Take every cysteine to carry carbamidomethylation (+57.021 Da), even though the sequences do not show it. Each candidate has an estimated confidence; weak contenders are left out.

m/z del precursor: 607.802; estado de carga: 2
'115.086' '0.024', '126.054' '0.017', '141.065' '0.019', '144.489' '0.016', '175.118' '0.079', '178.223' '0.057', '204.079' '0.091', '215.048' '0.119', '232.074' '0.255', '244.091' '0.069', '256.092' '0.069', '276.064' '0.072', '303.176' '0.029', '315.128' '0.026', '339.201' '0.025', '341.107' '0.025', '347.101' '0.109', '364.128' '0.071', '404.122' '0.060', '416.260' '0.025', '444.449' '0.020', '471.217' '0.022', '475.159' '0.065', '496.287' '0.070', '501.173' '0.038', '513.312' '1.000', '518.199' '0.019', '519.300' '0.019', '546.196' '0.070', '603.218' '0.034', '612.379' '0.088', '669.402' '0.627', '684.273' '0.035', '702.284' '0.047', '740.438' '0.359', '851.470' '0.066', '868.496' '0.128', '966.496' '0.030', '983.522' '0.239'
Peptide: ACDQAGVPLQR
ID confidence: 99%
PTMs: only the fixed ones; Molecular formula: C49H83N17O17S; Bonds covered: 9 of 10; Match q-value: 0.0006; Protein's organism: Mycolicibacterium smegmatis; Termini: one end was not made by the enzyme; Stretches of unproven order: A1-C2
Fragment assignments: 175.118 y1, 204.079 a2, 232.074 b2, 244.091 DQ internal, 276.064 CD internal, 303.176 y2, 315.128 DQA internal, 339.201 PLQ internal, 347.101 b3, 404.122 CDQ internal, 416.260 y3, 475.159 b4, 496.287 y4-NH3, 513.312 y4, 518.199 a5, 546.196 b5, 603.218 b6, 612.379 y5, 669.402 y6, 684.273 b7-H2O, 702.284 b7, 740.438 y7, 851.470 y8-NH3, 868.496 y8, 966.496 y9-NH3, 983.522 y9

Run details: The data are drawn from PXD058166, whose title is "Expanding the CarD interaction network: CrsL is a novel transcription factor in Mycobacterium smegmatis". Species: Mycolicibacterium smegmatis. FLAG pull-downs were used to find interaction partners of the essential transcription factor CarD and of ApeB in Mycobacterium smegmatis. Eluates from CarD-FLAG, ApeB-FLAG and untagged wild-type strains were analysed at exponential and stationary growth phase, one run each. Sample conditions: material: cells; genotype: ApeB-FLAG; treatment: anhydrotetracycline induction; dose: 10 ng/mL anhydrotetracycline; time: exponential phase (6 h); medium: Middlebrook 7H9 with 0.2% glycerol and 0.05% Tween 80; extract: anti-FLAG immunoprecipitation eluate. Peptides were generated by digestion with trypsin. Note that the data were acquired on Orbitrap Fusion Lumos with HCD fragmentation.